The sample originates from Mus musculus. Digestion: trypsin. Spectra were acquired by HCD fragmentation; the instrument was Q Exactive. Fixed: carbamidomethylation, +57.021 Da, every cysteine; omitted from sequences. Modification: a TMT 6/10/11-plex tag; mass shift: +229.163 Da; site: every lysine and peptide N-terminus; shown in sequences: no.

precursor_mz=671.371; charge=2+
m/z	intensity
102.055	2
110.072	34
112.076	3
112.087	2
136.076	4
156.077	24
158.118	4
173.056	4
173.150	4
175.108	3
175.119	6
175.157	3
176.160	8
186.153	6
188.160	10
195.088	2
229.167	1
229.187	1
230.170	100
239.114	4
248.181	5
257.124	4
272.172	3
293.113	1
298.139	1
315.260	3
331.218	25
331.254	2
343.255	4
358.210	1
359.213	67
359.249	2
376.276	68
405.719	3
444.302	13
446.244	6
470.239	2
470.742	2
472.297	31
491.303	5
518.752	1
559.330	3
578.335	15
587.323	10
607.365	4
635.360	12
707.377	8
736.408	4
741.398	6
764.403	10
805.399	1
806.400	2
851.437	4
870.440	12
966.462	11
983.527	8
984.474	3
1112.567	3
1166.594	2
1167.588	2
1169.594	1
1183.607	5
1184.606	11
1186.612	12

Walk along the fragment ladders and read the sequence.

The neutral mass calculated from the precursor m/z 671.371 and charge 2+ is 1340.727 Da.

In the y series, reading runs from the C-terminus and begins at water plus a proton (19.018):
y1 376.276: +357.258 = K(+229.16)
y2 491.303: +115.027 = D
y3 578.335: +87.032 = S
y4 707.377: +129.042 = E
y5 870.440: +163.063 = Y
y6 983.527: +113.087 = L/I
Whole peptide (MH+) minus the last y ion: 358.21 = E with the terminal +229.16

b series, N-terminal residue first, counted from a proton (1.007):
b1 359.213: +358.206 = E with the terminal +229.16
b2 472.297: +113.084 = L/I
b3 635.360: +163.063 = Y
b4 764.403: +129.043 = E
b5 851.437: +87.034 = S
b6 966.462: +115.025 = D
Between the last b ion and the whole peptide (MH+ - H2O): 357.26 = K(+229.16)

The spectrum is assigned to EIYESDK, calculated mass 1340.723 Da. These steps cannot tell L from I.

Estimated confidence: near certain, 99%
Peak labels:
102.055,imm E
136.076,imm Y
230.170,whole tag
293.113,internal YE
331.218,a1
359.213,b1
359.249,y1-NH3
376.276,y1
444.302,a2
472.297,b2
491.303,y2
578.335,y3
607.365,a3
635.360,b3
707.377,y4
736.408,a4
764.403,b4
851.437,b5
870.440,y5
966.462,b6
983.527,y6